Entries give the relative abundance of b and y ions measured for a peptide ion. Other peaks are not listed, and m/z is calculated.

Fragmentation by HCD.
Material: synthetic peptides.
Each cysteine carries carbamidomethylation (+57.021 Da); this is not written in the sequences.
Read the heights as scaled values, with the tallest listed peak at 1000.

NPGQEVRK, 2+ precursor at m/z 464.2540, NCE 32
407.233, 1000 <y7++>
716.405, 362 <y6>
659.383, 159 <y5>
531.325, 155 <y4>
813.458, 139 <y7>
358.706, 112 <y6++>
212.103, 92 <b2>
402.282, 87 <y3>
147.113, 72 <y1>
391.201, 31 <b7++>
303.214, 31 <y2>
269.124, 26 <b3>
330.195, 11 <y5++>

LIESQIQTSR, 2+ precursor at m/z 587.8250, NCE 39
948.474, 1000 <y8>
819.432, 589 <y7>
604.341, 294 <y5>
491.257, 285 <y4>
227.175, 273 <b2>
175.119, 176 <y1>
363.199, 167 <y3>
732.400, 141 <y6>
262.151, 90 <y2>
1061.559, 83 <y9>
356.218, 30 <b3>
571.309, 12 <b5>
443.250, 5 <b4>

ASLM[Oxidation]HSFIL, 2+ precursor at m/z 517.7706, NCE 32
790.355, 1000 <b7>
132.102, 903 <y1>
245.186, 417 <y2>
643.287, 333 <b6>
903.439, 304 <b8>
556.255, 169 <b5>
159.076, 168 <b2>
876.465, 130 <y7>
763.381, 113 <y6>
272.160, 106 <b3>
395.681, 73 <b7++>
452.223, 63 <b8++>

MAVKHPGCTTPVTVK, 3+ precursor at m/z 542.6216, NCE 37
1059.550, 1000 <y10>
543.350, 768 <y5>
147.113, 641 <y1>
203.085, 543 <b2>
347.229, 446 <y3>
962.498, 361 <y9>
530.279, 301 <y10++>
246.181, 276 <y2>
747.909, 184 <y14++>
745.445, 147 <y7>
542.257, 147 <b10++>
644.398, 139 <y6>
598.808, 128 <y11++>
905.476, 127 <y8>
302.153, 119 <b3>
1083.507, 113 <b10>
662.856, 111 <y12++>
712.390, 100 <y13++>
567.307, 55 <b5>
1196.609, 52 <y11>
272.179, 48 <y5++>
640.318, 44 <b12++>

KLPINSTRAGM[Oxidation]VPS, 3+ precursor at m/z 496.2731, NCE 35
203.103, 1000 <y2>
593.324, 372 <b11++>
519.806, 119 <b10++>
242.186, 107 <b2>
642.858, 96 <b12++>
452.323, 18 <b4>
834.414, 17 <y8>
106.050, 16 <y1>
1185.641, 13 <b11>
302.171, 12 <y3>
339.239, 8 <b3>
1035.489, 7 <y10>
566.366, 5 <b5>
283.687, 4 <b5++>
623.316, 3 <y12++>

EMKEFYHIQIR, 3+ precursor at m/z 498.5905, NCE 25
529.346, 1000 <y4>
617.341, 947 <y9++>
416.262, 613 <y3>
553.293, 601 <y8++>
488.772, 454 <y7++>
333.706, 433 <y5++>
666.405, 243 <y5>
415.238, 161 <y6++>
483.213, 131 <b7++>
682.861, 91 <y10++>
175.119, 90 <y1>
288.203, 70 <y2>
265.176, 52 <y4++>
261.090, 49 <b2>
829.468, 42 <y6>
828.360, 35 <b6>
976.536, 30 <y7>
539.755, 30 <b8++>
518.228, 29 <b4>
660.326, 24 <b10++>
665.296, 19 <b5>
1105.579, 17 <y8>
603.784, 16 <b9++>
965.419, 15 <b7>
389.185, 13 <b3>

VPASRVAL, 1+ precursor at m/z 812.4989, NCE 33
511.299, 1000 <b5>
681.404, 449 <b7>
610.367, 216 <b6>
197.128, 196 <b2>
713.430, 188 <y7>
458.309, 170 <y4>
268.166, 137 <b3>
545.341, 98 <y5>
355.198, 86 <b4>

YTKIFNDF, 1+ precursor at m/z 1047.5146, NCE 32
506.297, 1000 <b4>
393.213, 454 <b3>
653.366, 246 <b5>
265.118, 108 <b2>
882.436, 91 <b7>
783.404, 89 <y6>
767.409, 68 <b6>

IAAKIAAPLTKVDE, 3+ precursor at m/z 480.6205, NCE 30
401.221, 1000 <y7++>
591.298, 676 <y5>
639.419, 552 <b7>
801.435, 449 <y7>
704.383, 318 <y6>
384.261, 316 <b4>
185.128, 243 <b2>
663.885, 164 <y13++>
568.382, 159 <b6>
490.251, 150 <y4>
148.060, 141 <y1>
943.509, 99 <y9>
368.739, 94 <b8++>
263.087, 85 <y2>
872.472, 85 <y8>
628.366, 78 <y12++>
256.166, 73 <b3>
497.345, 72 <b5>
1056.594, 53 <y10>
320.213, 52 <b7++>
592.848, 41 <y11++>
362.156, 36 <y3>
284.694, 23 <b6++>
436.740, 13 <y8++>
736.472, 12 <b8>
849.556, 10 <b9>